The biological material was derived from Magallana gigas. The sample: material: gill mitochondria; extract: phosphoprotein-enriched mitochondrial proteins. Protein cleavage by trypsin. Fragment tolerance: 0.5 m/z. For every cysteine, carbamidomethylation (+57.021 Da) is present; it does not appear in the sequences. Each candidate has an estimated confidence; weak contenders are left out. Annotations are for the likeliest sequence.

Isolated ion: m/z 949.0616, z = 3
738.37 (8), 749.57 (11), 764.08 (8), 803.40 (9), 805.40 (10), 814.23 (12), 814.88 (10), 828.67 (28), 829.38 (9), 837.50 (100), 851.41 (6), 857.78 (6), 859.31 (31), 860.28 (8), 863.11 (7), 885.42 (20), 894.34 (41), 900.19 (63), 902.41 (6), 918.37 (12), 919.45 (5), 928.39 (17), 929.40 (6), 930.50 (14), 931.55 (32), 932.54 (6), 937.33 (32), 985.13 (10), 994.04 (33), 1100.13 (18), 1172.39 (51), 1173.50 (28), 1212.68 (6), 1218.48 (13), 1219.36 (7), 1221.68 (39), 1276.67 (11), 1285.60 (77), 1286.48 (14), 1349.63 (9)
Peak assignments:
y6	803.40
y7	918.37
y10	1218.48
y12++	738.37
y14++	837.50
y17++	994.04
b8	859.31
b11	1172.39
b15++	814.23
b20++	1100.13
b22++	1221.68
b23++	1285.60
b24++	1349.63
y17-H2O++	985.13
b9-H2O	928.39
b15-H2O++	805.40
b22-H2O++	1212.68
b23-H2O++	1276.67
b17++ or b24+++	900.19
b8 M+1	860.28
y7 M+1	919.45
b11 M+1	1173.50
y10 M+1	1219.36
ID: GRENESGESPEPTQEGNEDRNEQQE
P(correct): 99%
Alternative assignments: n/a
PTMs: none
Formula: C109H169N37O53
Calculated mass: 2844.1666 Da
Error: -1.3 ppm
Observed mass: 2844.163 Da
Residues the ladder does not order: G1-E8, S9-E11, P12-T13, Q14-E15, G16-E18, N21-E22